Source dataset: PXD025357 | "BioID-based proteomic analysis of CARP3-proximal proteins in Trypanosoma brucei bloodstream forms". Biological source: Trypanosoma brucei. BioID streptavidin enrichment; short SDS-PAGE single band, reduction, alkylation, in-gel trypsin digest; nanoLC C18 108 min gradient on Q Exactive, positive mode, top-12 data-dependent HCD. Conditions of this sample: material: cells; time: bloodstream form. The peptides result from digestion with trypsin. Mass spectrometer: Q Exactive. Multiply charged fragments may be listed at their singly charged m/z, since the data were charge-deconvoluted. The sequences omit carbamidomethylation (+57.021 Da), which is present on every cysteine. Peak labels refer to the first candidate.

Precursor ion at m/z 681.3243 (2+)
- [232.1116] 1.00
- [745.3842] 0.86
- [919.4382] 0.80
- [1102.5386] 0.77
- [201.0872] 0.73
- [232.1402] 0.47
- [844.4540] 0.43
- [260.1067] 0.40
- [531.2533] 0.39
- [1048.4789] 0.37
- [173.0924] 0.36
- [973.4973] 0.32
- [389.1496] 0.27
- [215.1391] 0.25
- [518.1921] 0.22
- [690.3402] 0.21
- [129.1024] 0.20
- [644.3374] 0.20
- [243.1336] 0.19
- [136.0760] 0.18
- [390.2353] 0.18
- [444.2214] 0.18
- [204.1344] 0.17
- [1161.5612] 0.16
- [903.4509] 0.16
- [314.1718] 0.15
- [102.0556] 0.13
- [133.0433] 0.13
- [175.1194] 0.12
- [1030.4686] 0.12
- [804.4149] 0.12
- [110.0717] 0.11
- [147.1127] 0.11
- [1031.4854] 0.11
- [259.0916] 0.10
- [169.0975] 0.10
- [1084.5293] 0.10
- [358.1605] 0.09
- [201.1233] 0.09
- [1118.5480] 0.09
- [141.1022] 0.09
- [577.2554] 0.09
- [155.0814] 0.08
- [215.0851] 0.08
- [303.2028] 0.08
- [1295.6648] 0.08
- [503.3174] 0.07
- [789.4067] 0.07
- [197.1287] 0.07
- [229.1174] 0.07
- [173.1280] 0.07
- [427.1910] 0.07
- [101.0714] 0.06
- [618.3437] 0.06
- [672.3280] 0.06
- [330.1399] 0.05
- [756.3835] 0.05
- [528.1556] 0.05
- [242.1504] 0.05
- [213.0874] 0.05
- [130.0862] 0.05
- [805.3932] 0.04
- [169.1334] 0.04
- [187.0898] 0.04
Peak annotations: 175.1194 [y1], 232.1402 [y2], 444.2214 [y4], 531.2533 [y5], 644.3374 [y6], 745.3842 [y7], 844.4540 [y8], 973.4973 [y9], 1102.5386 [y10], 260.1067 [b2], 389.1496 [b3], 518.1921 [b4], 330.1399 [y3-NH3], 427.1910 [y4-NH3], 1084.5293 [y10-H2O], 133.0433 [a1], 232.1116 [a2], 173.1280 [int(VT-CO)], 197.1287 [int(TL-H2O)], 201.1233 [int(VT)], 213.0874 [int(PD)], 215.1391 [int(TL)], 229.1174 [int(VE)], 259.0916 [int(EE)], 358.1605 [int(VEE)], 102.0556 [Imm-E]
Top hit: CVEEVTLSPDGR
ID confidence: high, 99%
Other contenders: n/a
Calculated monoisotopic mass: 1360.6293 Da
Precursor error: +3.5 ppm
Share of listed intensity explained: 55%
Bonds covered: 9 of 11
Order taken from the database: C1-V2, P9-D10